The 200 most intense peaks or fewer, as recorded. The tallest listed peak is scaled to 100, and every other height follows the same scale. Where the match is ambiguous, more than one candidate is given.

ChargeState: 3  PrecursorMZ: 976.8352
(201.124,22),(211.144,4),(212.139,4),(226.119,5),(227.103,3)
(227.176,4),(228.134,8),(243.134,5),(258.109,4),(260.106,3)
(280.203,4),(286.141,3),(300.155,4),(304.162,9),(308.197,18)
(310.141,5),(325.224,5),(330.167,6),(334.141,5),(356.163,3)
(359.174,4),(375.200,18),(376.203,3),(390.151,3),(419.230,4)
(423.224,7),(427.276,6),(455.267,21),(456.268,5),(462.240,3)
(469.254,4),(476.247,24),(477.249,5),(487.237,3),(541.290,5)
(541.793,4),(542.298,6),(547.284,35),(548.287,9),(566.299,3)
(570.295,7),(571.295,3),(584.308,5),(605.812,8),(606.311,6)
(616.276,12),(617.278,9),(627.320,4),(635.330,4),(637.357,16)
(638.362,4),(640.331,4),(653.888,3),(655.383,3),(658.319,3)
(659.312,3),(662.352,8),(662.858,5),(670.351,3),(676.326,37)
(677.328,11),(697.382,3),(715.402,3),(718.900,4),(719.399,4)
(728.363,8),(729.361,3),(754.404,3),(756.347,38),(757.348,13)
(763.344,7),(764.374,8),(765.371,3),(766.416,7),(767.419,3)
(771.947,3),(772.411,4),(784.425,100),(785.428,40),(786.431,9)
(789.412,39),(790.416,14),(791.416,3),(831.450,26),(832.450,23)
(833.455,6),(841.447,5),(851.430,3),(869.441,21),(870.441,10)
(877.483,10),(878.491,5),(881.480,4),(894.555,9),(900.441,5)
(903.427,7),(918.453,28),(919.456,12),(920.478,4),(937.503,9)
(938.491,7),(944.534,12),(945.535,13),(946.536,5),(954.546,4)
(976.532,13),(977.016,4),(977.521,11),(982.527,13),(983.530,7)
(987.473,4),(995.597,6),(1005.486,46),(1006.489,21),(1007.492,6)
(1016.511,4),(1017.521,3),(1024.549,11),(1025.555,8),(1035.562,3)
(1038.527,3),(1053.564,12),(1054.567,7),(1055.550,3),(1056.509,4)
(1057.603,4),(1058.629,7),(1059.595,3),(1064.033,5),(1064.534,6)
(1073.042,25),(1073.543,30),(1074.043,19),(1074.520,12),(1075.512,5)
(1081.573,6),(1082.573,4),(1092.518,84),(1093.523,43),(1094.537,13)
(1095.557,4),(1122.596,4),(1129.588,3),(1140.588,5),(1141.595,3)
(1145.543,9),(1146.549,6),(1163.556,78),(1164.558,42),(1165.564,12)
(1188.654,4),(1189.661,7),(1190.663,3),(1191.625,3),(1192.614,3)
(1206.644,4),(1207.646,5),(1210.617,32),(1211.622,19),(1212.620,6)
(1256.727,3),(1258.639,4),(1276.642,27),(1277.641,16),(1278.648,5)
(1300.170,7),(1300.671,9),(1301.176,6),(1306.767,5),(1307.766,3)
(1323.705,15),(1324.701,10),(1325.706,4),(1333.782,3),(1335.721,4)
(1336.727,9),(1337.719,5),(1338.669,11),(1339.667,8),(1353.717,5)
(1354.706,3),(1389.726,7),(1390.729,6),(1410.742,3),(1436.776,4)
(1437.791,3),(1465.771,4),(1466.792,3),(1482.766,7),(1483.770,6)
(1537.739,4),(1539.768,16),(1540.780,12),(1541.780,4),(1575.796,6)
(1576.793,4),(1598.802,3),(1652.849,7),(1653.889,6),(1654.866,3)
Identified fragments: 201.124: b2, 211.144: PL internal, 227.103: EP internal, 227.176: LL internal, 243.134: LE internal, 300.155: GEL internal, 304.162: y2, 308.197: PPL internal, 310.141: PPD internal, 330.167: b3, 334.141: FGE internal, 375.200: y3, 376.203: y3 isotope, 423.224: PPDL internal, 455.267: PPLF internal, 456.268: PPLF internal isotope, 476.247: y4, 477.249: y4 isotope, 547.284: y5, 548.287: y5 isotope, 570.295: PPDLF internal, 571.295: PPDLF internal isotope, 627.320: PPDLFG internal, 637.357: b6, 638.362: b6 isotope, 658.319: y6-18, 676.326: y6, 677.328: y6 isotope, 766.416: b7-18, 767.419: b7-18 isotope, 784.425: b7, 785.428: b7 isotope, 786.431: b7 2nd isotope, 789.412: y7, 790.416: y7 isotope, 791.416: y7 2nd isotope, 881.480: b8, 900.441: y8-18, 918.453: y8, 919.456: y8 isotope, 987.473: y9-18, 1005.486: y9, 1006.489: y9 isotope, 1007.492: y9 2nd isotope, 1064.033: y20-18^2, 1064.534: y20-18^2 isotope, 1073.042: y20^2, 1073.543: y20^2 isotope, 1074.043: y20^2 2nd isotope, 1092.518: y10, 1093.523: y10 isotope, 1145.543: y11-18, 1146.549: y11-18 isotope, 1163.556: y11, 1164.558: y11 isotope, 1165.564: y11 2nd isotope, 1206.644: b11, 1207.646: b11 isotope, 1258.639: y12-18, 1276.642: y12, 1277.641: y12 isotope, 1278.648: y12 2nd isotope, 1300.170: y24^2, 1300.671: y24^2 isotope, 1301.176: y24^2 2nd isotope, 1353.717: b12, 1389.726: y13, 1390.729: y13 isotope, 1410.742: b13, 1539.768: b14, 1540.780: b14 isotope, 1541.780: b14 2nd isotope, 1575.796: y15, 1576.793: y15 isotope, 1652.849: b15
Proposed peptide: SLEPPLFPPDLFGELLASSELEATAER
Match confidence: 99%
Also possible: none found
Modified residues: none | Monoisotopic mass: 2927.4804 Da | Share of listed intensity explained: 58% | Cleavages seen: 20 of 26 | Protein: Rho GTPase-activating protein 4 (ARHGAP4, P98171) | Position in protein: 587-613 | Organism: Homo sapiens | Neutral mass: 2927.484 Da | Residues whose order the peaks leave open: S1-L2, P4-L6, P9-L11, E26-R27

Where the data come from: The sample was taken from Homo sapiens. Experimental condition: material: high-grade serous ovarian tumour tissue; clinical group: high-grade serous ovarian cancer. Digestion: trypsin. Fragmentation was done with HCD.